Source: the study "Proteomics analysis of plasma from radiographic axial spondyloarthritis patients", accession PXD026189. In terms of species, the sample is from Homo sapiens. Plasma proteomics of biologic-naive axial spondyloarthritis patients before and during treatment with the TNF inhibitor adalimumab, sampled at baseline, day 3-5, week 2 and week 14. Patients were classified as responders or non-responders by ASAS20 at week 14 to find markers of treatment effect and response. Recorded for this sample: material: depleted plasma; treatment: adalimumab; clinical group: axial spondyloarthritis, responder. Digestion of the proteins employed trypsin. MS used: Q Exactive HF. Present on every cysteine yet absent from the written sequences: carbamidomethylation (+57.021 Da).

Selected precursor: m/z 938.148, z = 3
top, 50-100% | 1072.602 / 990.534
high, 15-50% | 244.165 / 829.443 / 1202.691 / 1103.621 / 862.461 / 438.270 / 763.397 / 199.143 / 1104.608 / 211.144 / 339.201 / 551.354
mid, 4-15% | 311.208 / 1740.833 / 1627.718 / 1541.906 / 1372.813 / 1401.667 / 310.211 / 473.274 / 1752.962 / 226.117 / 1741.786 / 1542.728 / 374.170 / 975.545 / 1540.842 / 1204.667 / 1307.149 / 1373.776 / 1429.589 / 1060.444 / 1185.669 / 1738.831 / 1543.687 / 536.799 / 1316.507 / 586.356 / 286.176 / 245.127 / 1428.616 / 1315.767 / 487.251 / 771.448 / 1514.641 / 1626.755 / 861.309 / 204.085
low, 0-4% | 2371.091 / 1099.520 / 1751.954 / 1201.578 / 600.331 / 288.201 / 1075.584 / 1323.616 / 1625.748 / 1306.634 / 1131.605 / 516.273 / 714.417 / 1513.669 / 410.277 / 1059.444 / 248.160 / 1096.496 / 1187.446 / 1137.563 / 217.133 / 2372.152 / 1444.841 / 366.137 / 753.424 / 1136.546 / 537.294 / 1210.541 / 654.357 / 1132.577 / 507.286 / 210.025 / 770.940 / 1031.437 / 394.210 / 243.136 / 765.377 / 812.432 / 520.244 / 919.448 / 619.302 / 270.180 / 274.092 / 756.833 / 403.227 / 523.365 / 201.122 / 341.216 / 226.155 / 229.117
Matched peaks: 199.143: b2 | 226.155: y2-H2O | 244.165: y2 | 286.176: b3 | 310.211: internal PLV | 473.274: internal PLVY | 487.251: y4 | 536.799: y9^2 | 586.356: internal PLVYI | 600.331: y5 | 714.417: y12^2 | 763.397: y6 | 862.461: y7 | 975.545: y8 | 1059.444: b9 | 1060.444: b9 isotope | 1072.602: y9 | 1131.605: y19-H2O^2 | 1185.669: y10 | 1307.149: y22^2 | 1513.669: b13 | 1626.755: b14 | 1752.962: y15
Possible peptides:
- VVSMDENFHPLN(deam)ELIPLVYIQDPK via the M+1 peak: 55%
- VVSMDEN(deam)FHPLN(deam)ELIPLVYIQDPK: 25%
- VVSMDEN(deam)FHPLNELIPLVYIQDPK via the M+1 peak: 5%
The 1 Da shift has two readings: isotope or deamidation.
Protein match: Alpha-2-macroglobulin (A2M, P01023)
Species: Homo sapiens
Observed mass: 2811.422 Da (M+1 peak)